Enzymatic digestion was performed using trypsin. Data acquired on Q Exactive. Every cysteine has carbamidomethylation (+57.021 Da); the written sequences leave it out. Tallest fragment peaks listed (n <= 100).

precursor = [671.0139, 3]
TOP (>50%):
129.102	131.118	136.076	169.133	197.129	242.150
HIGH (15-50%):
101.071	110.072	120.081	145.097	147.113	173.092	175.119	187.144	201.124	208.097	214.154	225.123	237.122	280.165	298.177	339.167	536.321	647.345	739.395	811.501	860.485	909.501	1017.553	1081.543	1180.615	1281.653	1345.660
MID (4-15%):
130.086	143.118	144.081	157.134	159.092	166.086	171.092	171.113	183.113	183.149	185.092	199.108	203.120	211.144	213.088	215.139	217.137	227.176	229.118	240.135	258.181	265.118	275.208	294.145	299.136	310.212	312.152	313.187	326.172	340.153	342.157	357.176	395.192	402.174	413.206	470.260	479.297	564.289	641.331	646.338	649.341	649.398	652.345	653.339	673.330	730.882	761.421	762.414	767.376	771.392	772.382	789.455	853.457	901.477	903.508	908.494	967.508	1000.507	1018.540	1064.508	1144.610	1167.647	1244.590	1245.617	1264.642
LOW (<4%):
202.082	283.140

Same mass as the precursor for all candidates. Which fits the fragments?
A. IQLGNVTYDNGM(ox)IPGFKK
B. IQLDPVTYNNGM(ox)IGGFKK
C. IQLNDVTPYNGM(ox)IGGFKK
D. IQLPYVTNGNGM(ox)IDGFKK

IQLDPVTYNNGM(ox)IGGFKK, choice B. Number of matched b and y ions: 4 for A, 14 for B, 8 for C and 4 for D.

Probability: 0.98
Ions assigned: 101.07 -> immonium Q, 120.08 -> immonium F, 129.10 -> y1-18, 130.09 -> y1-17, 136.08 -> immonium Y, 147.11 -> y1, 214.15 -> a2, 225.12 -> b2-17, 242.15 -> b2, 258.18 -> y2-17, 275.21 -> y2, 280.17 -> internal-PVT-18, 298.18 -> internal-PVT, 326.17 -> internal-LDP, 357.18 -> internal-QLD, 413.21 -> internal-DPVT, 470.26 -> b4, 479.30 -> y4, 536.32 -> y5, 641.33 -> y12-64(2+), 649.40 -> y6, 673.33 -> y12(2+), 739.40 -> y14-64(2+), 771.39 -> y14(2+), 853.46 -> y8, 903.51 -> y9-64, 967.51 -> y9, 1017.55 -> y10-64, 1064.51 -> y10-17, 1081.54 -> y10, 1180.62 -> y11-64, 1244.59 -> y11, 1281.65 -> y12-64, 1345.66 -> y12